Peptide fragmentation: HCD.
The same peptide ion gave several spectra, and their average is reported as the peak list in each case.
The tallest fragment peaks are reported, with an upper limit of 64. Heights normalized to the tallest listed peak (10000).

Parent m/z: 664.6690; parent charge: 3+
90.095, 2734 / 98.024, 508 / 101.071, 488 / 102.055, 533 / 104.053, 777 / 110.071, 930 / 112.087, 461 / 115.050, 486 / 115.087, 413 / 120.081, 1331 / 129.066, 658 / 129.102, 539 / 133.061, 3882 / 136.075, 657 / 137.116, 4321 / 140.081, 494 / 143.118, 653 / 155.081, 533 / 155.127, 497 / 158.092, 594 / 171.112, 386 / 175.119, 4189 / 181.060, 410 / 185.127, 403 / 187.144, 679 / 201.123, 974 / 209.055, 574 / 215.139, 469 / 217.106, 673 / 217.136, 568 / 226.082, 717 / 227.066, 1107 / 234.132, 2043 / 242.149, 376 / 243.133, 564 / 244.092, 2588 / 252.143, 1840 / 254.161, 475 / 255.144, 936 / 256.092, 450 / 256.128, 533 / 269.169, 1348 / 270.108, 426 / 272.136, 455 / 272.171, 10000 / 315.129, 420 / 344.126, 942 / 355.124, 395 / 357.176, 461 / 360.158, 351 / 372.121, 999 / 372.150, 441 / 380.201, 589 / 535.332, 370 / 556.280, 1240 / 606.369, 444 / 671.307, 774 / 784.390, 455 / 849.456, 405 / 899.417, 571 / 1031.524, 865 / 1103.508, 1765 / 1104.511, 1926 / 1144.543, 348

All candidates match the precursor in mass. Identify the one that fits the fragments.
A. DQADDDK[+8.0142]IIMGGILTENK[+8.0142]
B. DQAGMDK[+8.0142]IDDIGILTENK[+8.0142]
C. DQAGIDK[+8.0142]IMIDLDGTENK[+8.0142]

C
The b and y ions that match come to 4 for A, 5 for B and 10 for C.

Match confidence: firm, 99%
Fragment assignments:
ion	m/z
imm Q	101.071
imm E	102.055
imm M	104.053
y1-H2O	137.116
y1	155.127
b2-H2O	226.082
b2-NH3	227.066
int AGI	242.149
b2	244.092
y2-NH3	252.143
y2	269.169
b3	315.129
b4-NH3	355.124
int AGID	357.176
int MID	360.158
b4	372.150
y3-H2O	380.201
y5	556.280
y6	671.307
y7	784.390
b8	849.456
y8	899.417